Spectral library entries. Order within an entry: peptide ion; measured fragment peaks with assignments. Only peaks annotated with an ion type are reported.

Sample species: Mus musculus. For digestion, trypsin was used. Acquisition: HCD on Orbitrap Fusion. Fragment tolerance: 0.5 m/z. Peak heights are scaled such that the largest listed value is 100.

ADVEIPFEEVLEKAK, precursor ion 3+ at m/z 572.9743
129.16,22 <y1-H2O>; 159.10,20 <a2>; 187.11,35 <b2>; 201.14,20 <y2-NH3>; 344.23,16 <y6(2+)>; 346.26,8 <y3>; 397.14,6 <b4-H2O>; 415.23,10 <b4>;
473.30,7 <y8(2+)>; 595.34,100 <y10(2+)>; 652.07,45 <y11(2+)>; 687.39,11 <y6>; 707.51,16 <y12-H2O(2+)>; 716.54,21 <y12(2+)>; 766.09,18 <y13(2+)>; 816.40,8 <y7>;
823.57,9 <y14(2+)>; 945.54,14 <y8>; 946.52,8 <y8 M+1>; 1092.57,8 <y9>; 1093.57,4 <y9 M+1>; 1189.61,42 <y10>; 1190.64,22 <y10 M+1>; 1302.69,1 <y11>;
1303.83,1 <y11 M+1>
Estimated confidence: 0.99

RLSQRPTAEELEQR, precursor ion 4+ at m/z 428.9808
129.05,36 <a1>; 157.03,16 <y1-H2O>; 175.12,31 <y1>; 243.24,8 <b4(2+)>; 273.26,9 <y4(2+)>; 303.16,54 <y2>; 321.19,13 <b5(2+)>; 411.34,25 <b7-H2O(2+)>;
420.00,33 <b7(2+)>; 432.21,65 <y3>; 455.66,31 <b8(2+)>; 520.32,100 <b9(2+)>; 545.27,21 <y4>; 584.74,77 <b10(2+)>; 624.37,6 <b5-NH3>; 641.37,14 <b5 or b11(2+)>;
656.40,7 <y5-H2O>; 822.42,3 <b7-NH3>
Estimated confidence: 0.99

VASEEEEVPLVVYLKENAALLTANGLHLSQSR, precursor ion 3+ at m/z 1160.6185
171.17,3 <b2>; 387.24,2 <b4>; 477.31,4 <y4>; 516.31,3 <b5>; 645.32,3 <b6>; 649.17,9 <y12(2+)>; 727.42,4 <y6>; 756.28,4 <b7-H2O>;
757.32,2 <b7-H2O M+1>; 774.35,14 <b7>; 775.37,6 <b7 M+1>; 845.47,3 <a8>; 855.42,4 <b8-H2O>; 873.44,13 <b8>; 874.41,5 <b8 M+1>; 962.24,3 <y18(2+)>;
1082.59,4 <y10>; 1083.52,4 <b10>; 1100.49,8 <y20(2+)>; 1104.31,11 <y30(3+)>; 1149.91,11 <y21(2+)>; 1155.05,13 <prec-H2O(3+)>; 1255.87,4 <y23(2+)>; 1304.54,100 <y24(2+)>;
1354.02,13 <y25(2+)>; 1409.91,3 <y13>; 1418.49,11 <y26(2+)>; 1480.74,2 <y14>; 1483.07,9 <y27(2+)>; 1547.48,6 <y28(2+)>; 1655.54,2 <y30(2+)>
Estimated confidence: 0.99